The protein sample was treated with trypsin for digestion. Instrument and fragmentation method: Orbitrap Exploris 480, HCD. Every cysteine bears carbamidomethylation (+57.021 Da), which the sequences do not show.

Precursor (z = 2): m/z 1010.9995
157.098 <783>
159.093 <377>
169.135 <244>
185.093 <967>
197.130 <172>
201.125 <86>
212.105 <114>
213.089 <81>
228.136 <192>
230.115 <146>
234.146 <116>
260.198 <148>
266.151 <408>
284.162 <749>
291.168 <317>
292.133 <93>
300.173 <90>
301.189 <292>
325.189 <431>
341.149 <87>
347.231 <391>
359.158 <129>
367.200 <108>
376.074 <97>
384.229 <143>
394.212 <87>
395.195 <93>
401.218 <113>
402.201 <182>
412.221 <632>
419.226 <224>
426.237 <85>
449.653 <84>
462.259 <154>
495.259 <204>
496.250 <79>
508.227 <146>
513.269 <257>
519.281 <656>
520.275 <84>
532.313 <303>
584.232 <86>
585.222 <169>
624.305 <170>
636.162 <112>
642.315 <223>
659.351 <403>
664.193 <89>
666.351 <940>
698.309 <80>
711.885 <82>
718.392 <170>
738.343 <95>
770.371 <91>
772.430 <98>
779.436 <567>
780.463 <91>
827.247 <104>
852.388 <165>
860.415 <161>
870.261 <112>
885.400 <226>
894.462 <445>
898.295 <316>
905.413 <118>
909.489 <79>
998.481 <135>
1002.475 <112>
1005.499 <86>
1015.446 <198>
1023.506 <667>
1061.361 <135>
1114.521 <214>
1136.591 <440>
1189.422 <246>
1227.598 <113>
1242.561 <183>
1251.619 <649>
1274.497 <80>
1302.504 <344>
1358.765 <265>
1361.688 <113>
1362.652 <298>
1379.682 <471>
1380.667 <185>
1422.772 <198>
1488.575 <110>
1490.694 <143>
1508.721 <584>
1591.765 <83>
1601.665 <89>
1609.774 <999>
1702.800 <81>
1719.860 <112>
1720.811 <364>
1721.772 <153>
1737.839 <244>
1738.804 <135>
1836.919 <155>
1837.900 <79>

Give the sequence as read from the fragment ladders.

The neutral mass calculated from the precursor m/z 1010.9995 and charge 2+ is 2019.984 Da.

The y ladder begins at 19.018 (water plus a proton) and is read from the C-terminus:
y2 260.198: +241.180 = tentatively K + L/I, order unknown
y3 347.231: +87.033 = S
y4 462.259: +115.028 = D
y5 519.281: +57.022 = G
y6 666.351: +147.070 = F
y7 779.436: +113.085 = L/I
y8 894.462: +115.026 = D
y9 1023.506: +129.044 = E
y10 1136.591: +113.085 = L/I
y11 1251.619: +115.028 = D
y12 1379.682: +128.063 = Q
y13 1508.721: +129.039 = E
y14 1609.774: +101.053 = T
y15 1737.839: +128.065 = Q
Last y -> MH+ (whole peptide): 283.15 = a gap, left open

b ladder (N-terminus first), start = proton (1.007):
b2 185.093: +184.086 = tentatively P + S, order unknown
b3 284.162: +99.069 = V
b4 412.221: +128.059 = Q
b5 513.269: +101.048 = T
b6 642.315: +129.046 = E
b7 770.371: +128.056 = Q
b8 885.400: +115.029 = D
b9 998.481: +113.081 = L/I
b11 1242.561: +244.080 = tentatively D + E, or M(+15.99) + P, order unknown

From these steps alone: [184.086 Da]VQTEQDLEDLFGDS[241.180 Da]. Read L as L or I.

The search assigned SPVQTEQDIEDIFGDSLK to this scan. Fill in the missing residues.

184.086: SP, 184.085 by calculation
241.180: LK, 241.179 by calculation
The peptide's calculated mass is 2019.964 Da.

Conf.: very strong, 99%
Peak identities:
y14	1609.774
b2	185.093
y6	666.351
a2	157.098
b3	284.162
y9	1023.506
y5	519.281
y11	1251.619
b4	412.221
y13	1508.721
y7	779.436
y12	1379.682
y8	894.462
y10	1136.591
internal-PVQ	325.189
b3-H2O	266.151
y3	347.231
y15-NH3	1720.811
y12-NH3	1362.652
b5	513.269
y15	1737.839
internal-PV-CO	169.135
b8	885.400
b6	642.315
b5-H2O	495.259
internal-VQ	228.136
b11	1242.561
internal-PV	197.130
b6-H2O	624.305
y15-H2O++	860.415
y4	462.259
y2	260.198
internal-QT	230.115
a4	384.229
b9	998.481
internal-QTE	359.158
internal-QT-H2O	212.105
p-NH3++	1002.475
b4-NH3	395.195
b7	770.371
internal-QTE-H2O	341.149
b4-H2O	394.212
y9-H2O	1005.499
internal-SL	201.125
internal-PVQT	426.237
y14-H2O	1591.765